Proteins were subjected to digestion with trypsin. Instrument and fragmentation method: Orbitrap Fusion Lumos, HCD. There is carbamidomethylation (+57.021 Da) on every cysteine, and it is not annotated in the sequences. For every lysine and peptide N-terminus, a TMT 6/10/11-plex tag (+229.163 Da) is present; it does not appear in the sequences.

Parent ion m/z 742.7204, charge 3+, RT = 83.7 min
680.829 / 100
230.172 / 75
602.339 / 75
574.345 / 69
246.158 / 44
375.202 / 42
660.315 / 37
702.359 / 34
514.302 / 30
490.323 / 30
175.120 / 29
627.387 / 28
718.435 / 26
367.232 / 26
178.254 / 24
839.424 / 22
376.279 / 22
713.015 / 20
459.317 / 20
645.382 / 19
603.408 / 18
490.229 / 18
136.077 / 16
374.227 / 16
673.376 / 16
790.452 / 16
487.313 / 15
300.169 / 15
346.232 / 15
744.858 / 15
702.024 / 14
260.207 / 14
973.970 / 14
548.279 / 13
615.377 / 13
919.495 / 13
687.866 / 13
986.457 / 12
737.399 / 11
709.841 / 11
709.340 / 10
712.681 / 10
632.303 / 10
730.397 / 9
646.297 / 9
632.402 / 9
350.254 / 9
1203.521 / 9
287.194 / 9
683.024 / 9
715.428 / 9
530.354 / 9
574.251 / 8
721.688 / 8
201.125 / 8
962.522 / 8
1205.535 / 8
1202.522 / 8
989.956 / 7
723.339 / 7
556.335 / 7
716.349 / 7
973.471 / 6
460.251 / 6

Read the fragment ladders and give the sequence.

The precursor's neutral mass is 2225.139 Da, given m/z 742.7204 and charge 3+.

y ladder as read from the C-terminus, with water plus a proton (19.018) as the base:
y1 376.279: +357.261 = K(+229.16)
y2 490.323: +114.044 = N
y3 603.408: +113.085 = L/I
y4 718.435: +115.027 = D
From the last y ion to the whole peptide (MH+): 1507.71 = a gap (residues unknown)

With a proton (1.007) as the starting point, the b ladder from the N-terminus reads:
b1 367.232: +366.225 = H with the terminal +229.16
b2 514.302: +147.070 = F
b3 627.387: +113.085 = L/I
b4 790.452: +163.065 = Y
b5 919.495: +129.043 = E

Between the cleavages of b 919.495 and y 718.435, by the precursor mass: 589.22 = a gap (residues unknown)

Combined: HFLYE[589.22 Da]DLNK. These steps give only the mass of each gap. Leu and Ile weigh the same, so both are written L.

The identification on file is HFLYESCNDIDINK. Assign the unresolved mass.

SC(cam)NDI accounts for the 589.22 gap (calc. 589.217).
The whole peptide comes to 2225.119 Da, against 2225.139 measured.

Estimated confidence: very high, 99%
Fragment assignments:
136.077	imm Y
230.172	tag ion
367.232	b(1)
376.279	y(1)
460.251	b(5)(2+)
490.323	y(2)
514.302	b(2)
603.408	y(3)
627.387	b(3)
718.435	y(4)
790.452	b(4)
919.495	b(5)